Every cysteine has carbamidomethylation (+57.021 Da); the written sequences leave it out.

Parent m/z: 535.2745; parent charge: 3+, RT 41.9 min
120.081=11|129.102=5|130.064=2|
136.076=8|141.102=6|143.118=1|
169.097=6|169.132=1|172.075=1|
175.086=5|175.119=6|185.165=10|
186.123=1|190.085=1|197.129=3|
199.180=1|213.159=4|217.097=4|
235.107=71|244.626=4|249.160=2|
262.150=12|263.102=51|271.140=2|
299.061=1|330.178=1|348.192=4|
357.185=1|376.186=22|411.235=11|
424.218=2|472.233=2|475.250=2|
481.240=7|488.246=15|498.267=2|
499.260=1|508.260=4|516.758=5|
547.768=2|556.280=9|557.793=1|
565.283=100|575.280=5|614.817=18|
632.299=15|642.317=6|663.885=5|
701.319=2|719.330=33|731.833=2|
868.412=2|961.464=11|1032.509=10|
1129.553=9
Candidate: DFIVPAK[GG]SGSPESR
Assignment confidence: 99%
Competing matches: -
Molecular formula: C69H110N20O24
Calculated monoisotopic mass: 1602.8002 Da
Precursor error: +0.9 ppm
From protein: Rho GTPase-activating protein 10 (Arhgap10, Q6Y5D8)
Protein positions: 478-491
Organism: Mus musculus
Neutral mass: 1602.802 Da
Peak assignments:
120.081=11 "imm(F)"|129.102=5 "?"|130.064=2 "?"|
136.076=8 "?"|141.102=6 "int(PA-CO)"|143.118=1 "?"|
169.097=6 "int(PA)"|169.132=1 "int(VP-CO)"|172.075=1 "?"|
175.086=5 "?"|175.119=6 "y(1)"|185.165=10 "int(IV-CO)"|
186.123=1 "?"|190.085=1 "?"|197.129=3 "int(VP)"|
199.180=1 "?"|213.159=4 "int(IV)"|217.097=4 "?"|
235.107=71 "a(2)"|244.626=4 "y(4)++"|249.160=2 "?"|
262.150=12 "y(2)"|263.102=51 "b(2)"|271.140=2 "?"|
299.061=1 "?"|330.178=1 "int(K[GG]S)"|348.192=4 "a(3)"|
357.185=1 "?"|376.186=22 "b(3)"|411.235=11 "int(PAK[GG])"|
424.218=2 "?"|472.233=2 "y(8)-H2O++"|475.250=2 "b(4)"|
481.240=7 "y(8)++"|488.246=15 "y(4)"|498.267=2 "int(PAK[GG]S)"|
499.260=1 "?"|508.260=4 "?"|516.758=5 "y(9)++"|
547.768=2 "?"|556.280=9 "y(10)-H2O++"|557.793=1 "?"|
565.283=100 "y(10)++"|575.280=5 "y(5)"|614.817=18 "y(11)++"|
632.299=15 "y(6)"|642.317=6 "int(PAK[GG]SGS)"|663.885=5 "?"|
701.319=2 "y(7)-H2O"|719.330=33 "y(7)"|731.833=2 "?"|
868.412=2 "?"|961.464=11 "y(8)"|1032.509=10 "y(9)"|
1129.553=9 "y(10)"

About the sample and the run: Source species: Mus musculus. Recorded for this sample: material: macrophages; treatment: lipopolysaccharide; extract: K-ε-GG ubiquitin remnant peptide enrichment. The peptides result from digestion with trypsin. For these measurements the instrument was Q Exactive and fragmentation was done by HCD.